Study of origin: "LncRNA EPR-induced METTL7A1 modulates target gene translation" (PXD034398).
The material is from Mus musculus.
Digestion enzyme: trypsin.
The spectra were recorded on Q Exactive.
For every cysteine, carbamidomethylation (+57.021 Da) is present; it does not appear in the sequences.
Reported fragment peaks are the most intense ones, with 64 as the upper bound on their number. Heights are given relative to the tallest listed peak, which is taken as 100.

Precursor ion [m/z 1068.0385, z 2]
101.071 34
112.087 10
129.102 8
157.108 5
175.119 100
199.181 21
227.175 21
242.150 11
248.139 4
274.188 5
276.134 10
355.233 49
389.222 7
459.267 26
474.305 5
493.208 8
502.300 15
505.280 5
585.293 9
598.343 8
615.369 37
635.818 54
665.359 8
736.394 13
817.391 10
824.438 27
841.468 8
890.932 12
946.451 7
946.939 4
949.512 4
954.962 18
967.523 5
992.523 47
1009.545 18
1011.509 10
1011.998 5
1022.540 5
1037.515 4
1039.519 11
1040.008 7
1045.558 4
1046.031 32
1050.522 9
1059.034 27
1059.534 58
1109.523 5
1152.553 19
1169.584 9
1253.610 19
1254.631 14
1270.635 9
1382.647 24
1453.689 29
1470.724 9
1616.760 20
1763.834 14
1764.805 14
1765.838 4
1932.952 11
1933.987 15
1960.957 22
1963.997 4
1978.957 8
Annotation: {"175.119": "y1", "1059.534": "parent-NH3²⁺", "635.818": "y12²⁺", "355.233": "b3", "992.523": "y10-NH3", "615.369": "y6", "101.071": "imm. Q", "1453.689": "y14-NH3", "1059.034": "parent-H2O²⁺", "824.438": "y8-NH3", "459.267": "y5", "1382.647": "y13-NH3", "1960.957": "b18", "199.181": "a2", "227.175": "b2", "1616.760": "y15-NH3", "1152.553": "y11-NH3", "1253.610": "y12-NH3", "1009.545": "y10", "954.962": "y17²⁺", "502.300": "b4", "1763.834": "y16-NH3", "736.394": "b6", "890.932": "y16²⁺", "1932.952": "a18", "242.150": "internal LQ", "817.391": "y15²⁺", "112.087": "imm. R-NH3", "276.134": "internal QF", "1011.509": "y18²⁺", "1270.635": "y12", "1470.724": "y14", "1169.584": "y11", "585.293": "y11²⁺", "665.359": "b5", "598.343": "y6-NH3", "841.468": "y8", "946.451": "y17-NH3²⁺", "274.188": "y2", "157.108": "y1-H2O", "505.280": "y10²⁺", "474.305": "a4", "248.139": "internal QF-CO"}
Peptide call: LLQFYAETCPAPERGGAVR (confident)
Elemental formula: C94H147N27O28S; Theoretical neutral mass: 2134.0630 Da; Intensity explained: 83%; Cleavages seen: 14 of 18; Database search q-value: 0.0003; Organism: Mus musculus; Measured neutral mass: 2134.062 Da